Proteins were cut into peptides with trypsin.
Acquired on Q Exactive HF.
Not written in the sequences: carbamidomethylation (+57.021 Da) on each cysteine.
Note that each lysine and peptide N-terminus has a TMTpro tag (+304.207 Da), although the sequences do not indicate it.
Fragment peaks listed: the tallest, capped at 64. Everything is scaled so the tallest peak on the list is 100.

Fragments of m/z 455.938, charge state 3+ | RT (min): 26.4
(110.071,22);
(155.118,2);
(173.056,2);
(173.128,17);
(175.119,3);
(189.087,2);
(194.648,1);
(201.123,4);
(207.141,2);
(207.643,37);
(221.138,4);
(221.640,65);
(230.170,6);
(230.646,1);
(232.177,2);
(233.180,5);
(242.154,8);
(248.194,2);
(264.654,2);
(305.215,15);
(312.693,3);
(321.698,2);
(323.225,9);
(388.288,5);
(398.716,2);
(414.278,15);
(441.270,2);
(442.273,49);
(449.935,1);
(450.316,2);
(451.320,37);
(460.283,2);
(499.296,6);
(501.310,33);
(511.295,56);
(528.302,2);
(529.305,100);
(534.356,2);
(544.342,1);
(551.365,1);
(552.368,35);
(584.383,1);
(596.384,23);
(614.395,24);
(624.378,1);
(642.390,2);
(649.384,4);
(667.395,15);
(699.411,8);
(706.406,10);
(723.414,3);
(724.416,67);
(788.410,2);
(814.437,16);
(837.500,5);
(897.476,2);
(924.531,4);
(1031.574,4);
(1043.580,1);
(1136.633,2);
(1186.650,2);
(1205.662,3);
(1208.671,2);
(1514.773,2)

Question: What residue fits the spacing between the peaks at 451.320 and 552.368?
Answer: The residue matching the gap of 101.048 is threonine (T), residue mass 101.048.

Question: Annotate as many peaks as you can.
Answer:
y1	451.320
y2	552.368
y3	667.395
y4	724.416
y5	837.500
y6	924.531
b1	442.273
b1++	221.640
b2	529.305
b3	642.390
b3++	321.698
b4	699.411
b5	814.437
y2-H2O	534.356
y3-H2O	649.384
y4-H2O	706.406
b2-H2O	511.295
b3-H2O	624.378
b3-H2O++	312.693
b5-H2O++	398.716
b6-H2O	897.476
a1	414.278
a2	501.310
a3	614.395
prec-H2O+++	449.935
internal GD	173.056
internal SI-CO	173.128
internal SI	201.123
imm. H	110.071
tag ion	305.215

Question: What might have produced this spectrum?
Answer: HSIGDTK
ID confidence: very high, 99%
Close rivals: none in contention

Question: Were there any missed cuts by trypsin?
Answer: None were missed.